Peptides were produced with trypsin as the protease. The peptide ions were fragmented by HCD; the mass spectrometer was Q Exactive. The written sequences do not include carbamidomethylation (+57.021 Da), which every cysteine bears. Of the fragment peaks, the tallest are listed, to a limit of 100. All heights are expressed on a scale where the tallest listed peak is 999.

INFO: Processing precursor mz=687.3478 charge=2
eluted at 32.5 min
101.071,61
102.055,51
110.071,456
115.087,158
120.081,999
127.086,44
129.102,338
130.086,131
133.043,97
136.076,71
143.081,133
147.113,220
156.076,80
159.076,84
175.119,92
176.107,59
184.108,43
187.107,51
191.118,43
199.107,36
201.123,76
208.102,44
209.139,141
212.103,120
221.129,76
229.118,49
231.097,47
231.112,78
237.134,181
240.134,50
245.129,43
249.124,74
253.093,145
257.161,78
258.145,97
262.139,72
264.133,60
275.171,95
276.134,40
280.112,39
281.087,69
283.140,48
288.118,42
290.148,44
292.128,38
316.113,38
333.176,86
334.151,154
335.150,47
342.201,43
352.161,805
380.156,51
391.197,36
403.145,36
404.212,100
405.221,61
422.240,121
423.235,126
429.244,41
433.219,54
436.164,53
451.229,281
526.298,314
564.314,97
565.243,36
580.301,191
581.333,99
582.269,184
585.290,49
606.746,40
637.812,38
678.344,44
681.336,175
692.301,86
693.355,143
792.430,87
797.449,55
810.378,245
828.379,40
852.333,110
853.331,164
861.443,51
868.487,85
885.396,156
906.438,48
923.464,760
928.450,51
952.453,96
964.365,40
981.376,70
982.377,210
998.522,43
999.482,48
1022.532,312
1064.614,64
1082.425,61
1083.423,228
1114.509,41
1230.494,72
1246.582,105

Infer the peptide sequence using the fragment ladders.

The precursor ion at m/z 687.3478 carries charge 2+, so its neutral mass is 1372.681 Da.

y-ion series, C-terminus onward, starting at 19.018 (water plus a proton):
y1 147.113: +128.095 = K
y2 275.171: +128.058 = Q
y3 422.240: +147.069 = F
y4 582.269: +160.029 = C(+57.02)
y5 681.336: +99.067 = V
y6 810.378: +129.042 = E
y7 923.464: +113.086 = L/I
y8 1022.532: +99.068 = V
How far from the last y ion to MH+? 351.16 = residues left unassigned

b series from the N-terminal end, starting value H+ (1.007):
b? 352.161: +351.154 = residues left unassigned
b? 451.229: +99.068 = V
b? 564.314: +113.085 = L/I
b? 693.355: +129.041 = E
b? 792.430: +99.075 = V
b? 952.453: +160.023 = C(+57.02)
Delta mass, final b ion to full peptide (MH+ minus water): 403.22 = residues left unassigned

Partial sequence: [351.154 Da]VLEVCFQK. Each L may be isoleucine.

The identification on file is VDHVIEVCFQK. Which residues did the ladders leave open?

VDH weighs 351.154, for the gap of 351.154.
The peptide's calculated mass is 1372.681 Da.

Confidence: 99%
Assigned peaks:
101.07  Q immonium
102.06  E immonium
110.07  H immonium
120.08  F immonium
129.10  y1-H2O
130.09  y1-NH3
133.04  C(cam) immonium
147.11  y1
187.11  a2
201.12  int(EV-CO)
209.14  int(HV-CO)
229.12  int(EV)
237.13  int(HV)
253.09  int(DH)
257.16  y2-H2O
258.15  y2-NH3
275.17  y2
276.13  int(FQ)
334.15  b3-H2O
342.20  int(VIE)
352.16  b3
422.24  y3
423.24  a4
433.22  b4-H2O
436.16  int(CFQ)
451.23  b4
564.31  b5
565.24  y4-NH3
580.30  y9 2+
582.27  y4
637.81  y10 2+
678.34  precursor-H2O 2+
681.34  y5
693.36  b6
792.43  b7
810.38  y6
906.44  y7-NH3
923.46  y7
952.45  b8
1022.53  y8